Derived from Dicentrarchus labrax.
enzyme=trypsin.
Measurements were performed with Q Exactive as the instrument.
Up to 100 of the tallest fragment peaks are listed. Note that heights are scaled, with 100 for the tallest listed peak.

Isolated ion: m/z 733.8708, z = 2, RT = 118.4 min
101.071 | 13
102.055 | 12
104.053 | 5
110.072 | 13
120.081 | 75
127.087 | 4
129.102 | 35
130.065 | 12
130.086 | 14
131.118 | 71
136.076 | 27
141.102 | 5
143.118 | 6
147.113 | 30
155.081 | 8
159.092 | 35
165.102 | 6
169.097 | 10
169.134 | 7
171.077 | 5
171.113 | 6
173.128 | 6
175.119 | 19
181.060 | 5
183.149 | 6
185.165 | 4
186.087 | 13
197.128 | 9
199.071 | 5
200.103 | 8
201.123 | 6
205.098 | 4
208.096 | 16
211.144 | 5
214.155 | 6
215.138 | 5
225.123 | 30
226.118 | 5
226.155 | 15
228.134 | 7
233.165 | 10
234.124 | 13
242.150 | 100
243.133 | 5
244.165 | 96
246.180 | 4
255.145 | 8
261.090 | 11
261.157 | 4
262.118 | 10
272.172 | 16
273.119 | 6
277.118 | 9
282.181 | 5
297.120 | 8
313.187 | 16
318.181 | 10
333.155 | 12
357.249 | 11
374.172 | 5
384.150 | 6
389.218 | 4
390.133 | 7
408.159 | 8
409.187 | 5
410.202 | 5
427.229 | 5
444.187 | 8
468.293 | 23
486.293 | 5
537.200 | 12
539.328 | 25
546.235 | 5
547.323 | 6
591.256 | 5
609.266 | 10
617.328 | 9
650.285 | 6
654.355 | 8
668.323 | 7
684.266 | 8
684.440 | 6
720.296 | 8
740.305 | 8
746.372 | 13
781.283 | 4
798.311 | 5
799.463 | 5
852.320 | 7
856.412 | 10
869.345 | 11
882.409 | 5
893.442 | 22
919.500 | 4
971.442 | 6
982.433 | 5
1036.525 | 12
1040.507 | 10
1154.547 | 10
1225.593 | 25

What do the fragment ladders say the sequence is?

Precursor m/z 733.8708, charge 2+, neutral mass 1465.727 Da.

Series: y; read from: C-terminus; start: water plus a proton (19.018):
y1 147.113: +128.095 = K
y2 244.165: +97.052 = P
y3 357.249: +113.084 = L/I
y4 486.293: +129.044 = E
y5 617.328: +131.035 = M
y6 746.372: +129.044 = E
y7 893.442: +147.070 = F
y8 1040.507: +147.065 = F
y9 1154.547: +114.040 = N
y10 1225.593: +71.046 = A
Intact peptide (MH+) less the final y ion: 241.14 = tentatively L/I + Q, order unknown

Here is the b series, read from the N-terminus and starting from a proton (1.007):
b2 242.150: +241.143 = tentatively L/I + Q, order unknown
b3 313.187: +71.037 = A
b4 427.229: +114.042 = N

These steps get as far as (241.143 Da)ANFFEMELPK, leaving the gaps open. L is written for L/I.

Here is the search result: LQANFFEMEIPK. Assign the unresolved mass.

The gap of 241.143 is LQ, calculated 241.143.
The whole peptide comes to 1465.728 Da, against 1465.727 measured.

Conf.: 0.99
Peak labels: 242.150 b2; 244.165 y2; 120.081 imm(F); 129.102 y1-H2O; 225.123 b2-NH3; 147.113 y1; 1225.593 y10; 893.442 y7; 313.187 b3; 226.155 y2-H2O; 130.086 y1-NH3; 746.372 y6; 101.071 imm(Q); 537.200 internal-FEME; 102.055 imm(E); 333.155 internal-ANF; 357.249 y3; 1040.507 y8; 1154.547 y9; 617.328 y5; 408.159 internal-FEM; 668.323 y11-H2O^2+; 390.133 internal-EME; 214.155 a2; 104.053 imm(M); 427.229 b4; 409.187 internal-NFF; 486.293 y4; 410.202 b4-NH3; 374.172 internal-MEI